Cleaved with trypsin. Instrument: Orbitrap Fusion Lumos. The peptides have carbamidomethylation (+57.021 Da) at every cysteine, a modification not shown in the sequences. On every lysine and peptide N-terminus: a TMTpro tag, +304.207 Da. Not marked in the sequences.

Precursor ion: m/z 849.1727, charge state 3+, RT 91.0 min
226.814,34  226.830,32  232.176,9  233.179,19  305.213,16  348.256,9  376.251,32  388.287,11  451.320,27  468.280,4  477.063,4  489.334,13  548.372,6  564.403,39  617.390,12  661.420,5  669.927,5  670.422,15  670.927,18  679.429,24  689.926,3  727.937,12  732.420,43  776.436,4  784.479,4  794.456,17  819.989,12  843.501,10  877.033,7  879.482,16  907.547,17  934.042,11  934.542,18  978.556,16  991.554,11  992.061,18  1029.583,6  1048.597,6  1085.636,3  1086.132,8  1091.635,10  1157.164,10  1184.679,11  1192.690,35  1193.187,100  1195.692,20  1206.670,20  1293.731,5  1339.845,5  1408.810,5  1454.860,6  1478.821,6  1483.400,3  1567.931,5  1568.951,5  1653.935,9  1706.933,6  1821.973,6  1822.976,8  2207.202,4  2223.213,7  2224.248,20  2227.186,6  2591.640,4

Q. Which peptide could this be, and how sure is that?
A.
* ALQDFVIDKIDDLK (99%)

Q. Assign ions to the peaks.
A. 732.42 -> b_4, 564.40 -> y_2, 376.25 -> b_1, 451.32 -> y_1, 679.43 -> y_3, 1206.67 -> b_8, 670.93 -> y_6++ isotope, 992.06 -> b_12++ isotope, 934.54 -> b_11++ isotope, 907.55 -> y_5, 794.46 -> y_4, 879.48 -> b_5, 978.56 -> b_6, 305.21 -> tag ion, 670.42 -> y_6++, 489.33 -> b_2, 727.94 -> y_7++, 617.39 -> b_3, 819.99 -> b_9++, 991.55 -> b_12++, 934.04 -> b_11++, 1091.64 -> b_7, 843.50 -> parent-NH3+++, 348.26 -> a_1, 1086.13 -> y_13++ isotope, 1454.86 -> y_7, 661.42 -> y_3-H2O, 1339.85 -> y_6, 784.48 -> y_8++, 1085.64 -> y_13++

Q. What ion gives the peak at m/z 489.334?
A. The m/z 489.334 peak is b_2, meaning the first 2 residues (AL), charge 1+.

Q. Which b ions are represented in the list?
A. b1, b2, b3, b4, b5, b6, b7, b8, b9, b11 and b12.